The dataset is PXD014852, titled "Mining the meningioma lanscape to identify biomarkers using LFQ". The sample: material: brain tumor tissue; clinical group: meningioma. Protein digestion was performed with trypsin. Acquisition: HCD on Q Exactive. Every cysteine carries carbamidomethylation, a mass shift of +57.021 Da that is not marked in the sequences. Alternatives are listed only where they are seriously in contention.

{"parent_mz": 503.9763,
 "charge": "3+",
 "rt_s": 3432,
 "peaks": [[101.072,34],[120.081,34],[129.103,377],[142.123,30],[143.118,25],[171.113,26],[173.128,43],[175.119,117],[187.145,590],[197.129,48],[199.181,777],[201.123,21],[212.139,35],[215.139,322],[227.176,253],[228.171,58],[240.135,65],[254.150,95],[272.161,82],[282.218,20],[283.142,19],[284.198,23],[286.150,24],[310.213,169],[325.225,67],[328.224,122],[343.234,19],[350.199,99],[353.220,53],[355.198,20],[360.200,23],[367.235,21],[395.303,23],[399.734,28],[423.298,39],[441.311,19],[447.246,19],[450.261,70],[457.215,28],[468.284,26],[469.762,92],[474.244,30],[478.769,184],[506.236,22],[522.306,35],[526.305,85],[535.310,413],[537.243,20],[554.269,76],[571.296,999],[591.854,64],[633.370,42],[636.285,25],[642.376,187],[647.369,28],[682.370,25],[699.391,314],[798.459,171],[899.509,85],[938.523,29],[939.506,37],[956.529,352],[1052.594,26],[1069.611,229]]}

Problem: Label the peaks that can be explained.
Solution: y1 +R = 175.119, y3 +AN = 360.200, y4 +N = 474.244, y5 +P = 571.296, y5^2+ = 286.150, y6 +K = 699.391, y6^2+ = 350.199, y7 +V = 798.459, y7^2+ = 399.734, y8 +T = 899.509, y8^2+ = 450.261, y9 +G = 956.529, y9^2+ = 478.769, y10 +L = 1069.611, y10^2+ = 535.310, y11^2+ +I = 591.854, y12^2+ +T = 642.376, b2 +LI = 227.176, b3 +T = 328.224, b4 +I = 441.311, y4-NH3 = 457.215, y5-NH3 = 554.269, y6-NH3 = 682.370, y9-H2O = 938.523, y9-NH3 = 939.506, y9-H2O^2+ = 469.762, y10-NH3 = 1052.594, y10-H2O^2+ = 526.305, y12-H2O^2+ = 633.370, b3-H2O = 310.213, b4-H2O = 423.298, a2 = 199.181, int(LG-CO) = 143.118, int(LG) = 171.113, int(TV-CO) = 173.128, int(IT-CO) = 187.145, int(IT-H2O) = 197.129, int(TV) = 201.123, int(IT) = 215.139, int(VK) = 228.171, int(LGT-H2O) = 254.150, int(LGT) = 272.161, int(PNA) = 283.142, int(ILG) = 284.198, int(VKP) = 325.225

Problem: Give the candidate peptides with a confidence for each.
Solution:
1) LITILGTVKPNANR | 0.99

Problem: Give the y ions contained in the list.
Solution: y1, y3, y4, y5, y6, y7, y8, y9, y10, y11 and y12.

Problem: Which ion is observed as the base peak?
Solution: Ion: y5. m/z: 571.296. Corresponds to the last 5 residues (PNANR), charge 1+.